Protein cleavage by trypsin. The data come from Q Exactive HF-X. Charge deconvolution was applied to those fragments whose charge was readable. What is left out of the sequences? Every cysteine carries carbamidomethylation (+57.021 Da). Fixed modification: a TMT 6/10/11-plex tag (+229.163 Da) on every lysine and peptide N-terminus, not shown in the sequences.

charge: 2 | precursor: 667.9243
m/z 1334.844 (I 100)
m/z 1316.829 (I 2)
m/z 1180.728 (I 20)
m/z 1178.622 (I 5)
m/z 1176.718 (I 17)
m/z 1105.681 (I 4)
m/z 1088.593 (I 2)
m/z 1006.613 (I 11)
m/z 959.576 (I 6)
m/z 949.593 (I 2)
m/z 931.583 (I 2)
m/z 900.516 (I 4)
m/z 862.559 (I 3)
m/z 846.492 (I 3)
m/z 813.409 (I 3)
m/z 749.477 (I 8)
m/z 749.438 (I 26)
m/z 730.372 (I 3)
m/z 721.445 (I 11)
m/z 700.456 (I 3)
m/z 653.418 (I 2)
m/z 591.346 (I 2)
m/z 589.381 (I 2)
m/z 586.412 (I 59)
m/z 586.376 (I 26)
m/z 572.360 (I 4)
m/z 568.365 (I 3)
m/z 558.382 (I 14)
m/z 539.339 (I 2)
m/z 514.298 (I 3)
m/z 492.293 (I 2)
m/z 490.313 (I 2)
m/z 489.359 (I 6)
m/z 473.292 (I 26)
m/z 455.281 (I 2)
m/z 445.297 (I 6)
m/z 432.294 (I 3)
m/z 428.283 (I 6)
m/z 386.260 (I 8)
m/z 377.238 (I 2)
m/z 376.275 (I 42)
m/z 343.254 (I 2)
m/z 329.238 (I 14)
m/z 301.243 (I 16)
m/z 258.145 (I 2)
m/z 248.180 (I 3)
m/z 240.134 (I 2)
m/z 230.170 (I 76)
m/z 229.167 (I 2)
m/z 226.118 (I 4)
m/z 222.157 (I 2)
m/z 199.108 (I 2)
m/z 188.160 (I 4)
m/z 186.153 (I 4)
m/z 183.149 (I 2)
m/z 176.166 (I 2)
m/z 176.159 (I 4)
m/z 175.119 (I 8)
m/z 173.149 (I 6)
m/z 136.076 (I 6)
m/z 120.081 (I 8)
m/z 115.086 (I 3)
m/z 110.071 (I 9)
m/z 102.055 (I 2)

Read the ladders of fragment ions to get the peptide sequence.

Precursor at m/z 667.9243 and 2+, hence neutral mass 1333.834 Da.

Series: y; read from: C-terminus; start: water plus a proton (19.018):
y1 376.275: +357.257 = K(+229.16)
y2 489.359: +113.084 = L/I
y3 586.412: +97.053 = P
y4 749.477: +163.065 = Y
y5 862.559: +113.082 = L/I
y6 949.593: +87.034 = S
y7 1006.613: +57.020 = G
Final y -> MH+: 328.23 = V with the terminal +229.16

The b series is read from the N-terminus and starts from a proton (1.007):
b1 329.238: +328.231 = V with the terminal +229.16
b2 386.260: +57.022 = G
b3 473.292: +87.032 = S
b4 586.376: +113.084 = L/I
b5 749.438: +163.062 = Y
b6 846.492: +97.054 = P
b7 959.576: +113.084 = L/I
Gap from the last b ion to MH+ - H2O: 357.25 = K(+229.16)

VGSLYPIK, calculated mass 1333.838 Da, is the peptide that was matched. Note that the steps do not separate L from I.

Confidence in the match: near certain
Fragment assignments: precursor = 1334.844, whole tag = 230.170, y_3 = 586.412, y_1 = 376.275, b_5 = 749.438, b_3 = 473.292, b_4 = 586.376, a_1 = 301.243, b_1 = 329.238, a_4 = 558.382, y_7 = 1006.613, a_5 = 721.445, y_4 = 749.477, b_2 = 386.260, immonium Y = 136.076, y_2 = 489.359, a_3 = 445.297, b_7 = 959.576, b_4-H2O = 568.365, b_6 = 846.492, y_5 = 862.559, y_6-H2O = 931.583, internal GSL-H2O = 240.134, b_3-H2O = 455.281, y_6 = 949.593, internal GSL = 258.145